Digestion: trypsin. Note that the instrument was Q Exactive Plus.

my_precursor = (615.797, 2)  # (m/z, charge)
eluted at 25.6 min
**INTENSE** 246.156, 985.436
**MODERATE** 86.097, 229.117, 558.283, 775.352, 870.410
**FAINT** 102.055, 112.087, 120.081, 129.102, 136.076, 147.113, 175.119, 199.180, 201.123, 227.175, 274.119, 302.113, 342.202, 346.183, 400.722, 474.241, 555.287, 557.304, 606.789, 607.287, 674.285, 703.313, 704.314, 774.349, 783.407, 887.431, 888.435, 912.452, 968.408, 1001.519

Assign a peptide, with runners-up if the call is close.
DWESRPVDAR (confident)

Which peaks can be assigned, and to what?
246.156 y2+
985.436 b8+
558.283 y9++
870.410 b7+
175.119 y1+
274.119 a2+
400.722 y7++
557.304 y5+
302.113 b2+
912.452 y8-NH3+
674.285 b5+
783.407 y7-NH3+
607.287 parent-NH3++
606.789 parent-H2O++
102.055 immonium E
112.087 immonium R-NH3
968.408 b8-NH3+